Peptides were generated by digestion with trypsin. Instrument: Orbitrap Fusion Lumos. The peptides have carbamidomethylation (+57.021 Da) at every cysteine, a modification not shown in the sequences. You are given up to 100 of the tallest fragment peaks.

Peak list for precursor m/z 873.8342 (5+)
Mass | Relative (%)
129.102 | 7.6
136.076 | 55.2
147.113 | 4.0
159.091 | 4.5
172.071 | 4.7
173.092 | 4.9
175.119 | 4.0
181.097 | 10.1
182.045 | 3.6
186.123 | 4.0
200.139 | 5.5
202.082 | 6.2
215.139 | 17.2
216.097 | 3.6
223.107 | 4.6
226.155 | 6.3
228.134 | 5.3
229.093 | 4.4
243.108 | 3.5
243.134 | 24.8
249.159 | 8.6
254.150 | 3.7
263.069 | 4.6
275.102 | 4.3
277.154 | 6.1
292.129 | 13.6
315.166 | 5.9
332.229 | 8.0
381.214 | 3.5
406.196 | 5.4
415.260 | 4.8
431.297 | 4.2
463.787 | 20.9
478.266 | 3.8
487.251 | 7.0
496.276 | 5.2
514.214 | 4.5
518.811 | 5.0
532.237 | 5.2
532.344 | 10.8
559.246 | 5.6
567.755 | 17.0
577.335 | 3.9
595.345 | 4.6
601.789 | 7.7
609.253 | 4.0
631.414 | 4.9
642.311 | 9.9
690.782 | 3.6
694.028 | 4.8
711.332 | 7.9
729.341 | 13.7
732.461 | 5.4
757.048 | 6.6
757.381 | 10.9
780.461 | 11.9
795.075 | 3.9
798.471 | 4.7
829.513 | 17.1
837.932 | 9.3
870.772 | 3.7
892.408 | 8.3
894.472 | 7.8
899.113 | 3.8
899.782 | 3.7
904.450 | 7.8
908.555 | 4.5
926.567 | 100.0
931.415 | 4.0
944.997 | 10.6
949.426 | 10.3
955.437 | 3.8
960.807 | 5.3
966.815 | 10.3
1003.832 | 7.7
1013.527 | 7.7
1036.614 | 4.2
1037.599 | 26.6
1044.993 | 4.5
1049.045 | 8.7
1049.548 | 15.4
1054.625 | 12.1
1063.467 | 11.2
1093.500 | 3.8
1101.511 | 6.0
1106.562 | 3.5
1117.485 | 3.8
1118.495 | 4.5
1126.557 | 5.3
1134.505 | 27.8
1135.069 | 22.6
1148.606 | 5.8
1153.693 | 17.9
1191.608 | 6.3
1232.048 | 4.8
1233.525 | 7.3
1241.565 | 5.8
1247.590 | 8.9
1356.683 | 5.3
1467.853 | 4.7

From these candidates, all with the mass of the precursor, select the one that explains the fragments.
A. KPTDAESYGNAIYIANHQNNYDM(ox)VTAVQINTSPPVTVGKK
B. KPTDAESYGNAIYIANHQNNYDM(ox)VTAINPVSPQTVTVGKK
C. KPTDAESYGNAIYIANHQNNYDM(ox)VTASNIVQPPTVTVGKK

It is C, KPTDAESYGNAIYIANHQNNYDM(ox)VTASNIVQPPTVTVGKK. b and y ions with a match: 17 for A, 18 for B and 24 for C.

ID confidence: near certain, 99%
Peaks accounted for: 129.10 [y1-H2O], 136.08 [imm Y], 147.11 [y1], 172.07 [GN internal], 173.09 [TA internal], 186.12 [GK internal], 200.14 [NI-CO internal], 202.08 [SN internal], 226.16 [b2], 228.13 [NI internal], 229.09 [NN internal], 243.11 [QN internal], 249.16 [IY-CO internal], 263.07 [DM(ox) internal], 277.15 [IY internal], 315.17 [SNI internal], 332.23 [y3], 415.26 [y8²⁺], 431.30 [y4], 463.79 [y9²⁺], 496.28 [PPTVT internal], 514.21 [PTDAE internal], 518.81 [y10-H2O²⁺], 532.24 [b10²⁺], 532.34 [y5], 559.25 [b11-NH3²⁺], 567.76 [b11²⁺], 595.35 [PPTVTV internal], 631.41 [y6], 642.31 [b6], 711.33 [b7-H2O], 729.34 [b7], 732.46 [y7], 829.51 [y8], 892.41 [b8], 908.56 [y9-H2O], 926.57 [y9], 931.42 [b9-H2O], 949.43 [b9], 1036.61 [y10-H2O], 1037.60 [y10-NH3], 1054.63 [y10], 1063.47 [b10], 1101.51 [b20²⁺], 1117.49 [b11-NH3], 1118.50 [b11-NH3 M+1], 1134.51 [b11], 1153.69 [y11], 1232.05 [b22-NH3²⁺], 1247.59 [b12], 1467.85 [y14]